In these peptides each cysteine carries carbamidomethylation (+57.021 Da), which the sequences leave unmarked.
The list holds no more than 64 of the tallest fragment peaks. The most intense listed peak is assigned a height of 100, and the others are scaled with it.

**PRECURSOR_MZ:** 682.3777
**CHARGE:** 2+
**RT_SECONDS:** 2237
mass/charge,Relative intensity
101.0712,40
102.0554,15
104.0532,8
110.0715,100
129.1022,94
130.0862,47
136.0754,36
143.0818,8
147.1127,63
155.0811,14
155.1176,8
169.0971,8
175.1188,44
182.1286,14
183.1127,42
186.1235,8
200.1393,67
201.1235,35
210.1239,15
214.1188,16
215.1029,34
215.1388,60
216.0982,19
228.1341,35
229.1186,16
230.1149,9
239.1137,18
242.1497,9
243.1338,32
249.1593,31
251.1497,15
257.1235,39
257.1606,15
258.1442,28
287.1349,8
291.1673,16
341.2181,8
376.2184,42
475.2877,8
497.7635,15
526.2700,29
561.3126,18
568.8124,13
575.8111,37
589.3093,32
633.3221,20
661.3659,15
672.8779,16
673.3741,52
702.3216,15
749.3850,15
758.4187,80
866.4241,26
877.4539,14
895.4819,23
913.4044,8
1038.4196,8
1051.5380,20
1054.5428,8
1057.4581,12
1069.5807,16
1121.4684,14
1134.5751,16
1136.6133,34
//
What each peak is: y(1) +K 147.1127 | y(3) +TQ 376.2184 | y(4) +V 475.2877 | y(5) +W 661.3659 | y(6) +P 758.4187 | y(7) +H 895.4819 | y(9) +LQ 1136.6133 | y(9)^2 568.8124 | b(2) +QV 228.1341 | b(3) +L 341.2181 | y(1)-18 129.1022 | y(1)-17 130.0862 | y(2)-18 257.1606 | y(2)-17 258.1442 | b(2)-18 210.1239 | b(5)-17 589.3093 | a(1) 101.0712 | a(2) 200.1393 | p-18^2 673.3741 | internal-VT-18 183.1127 | internal-VT 201.1235 | internal-TQ 230.1149 | internal-LQ 242.1497 | immonium H 110.0715
Call: QVLQHPWVTQK - very high
Share of listed intensity explained: 54%
Cleavages seen: 8 of 10
From protein: Ribosomal protein S6 kinase alpha-1 (RPS6KA1, Q15418)
Neutral mass: 1362.741 Da

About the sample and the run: The sample under study is from Homo sapiens. Label-free proteomic comparison of the two craniopharyngioma subtypes, adamantinomatous (ACP) and papillary (PCP), using frozen tumor tissue. Six ACP and six PCP tumors were each analysed by single-run LC-MS/MS to find subtype-associated protein changes. Sample details: material: tumor tissue; clinical group: papillary craniopharyngioma. The proteins underwent trypsin digestion. Instrument: Q Exactive Plus, HCD.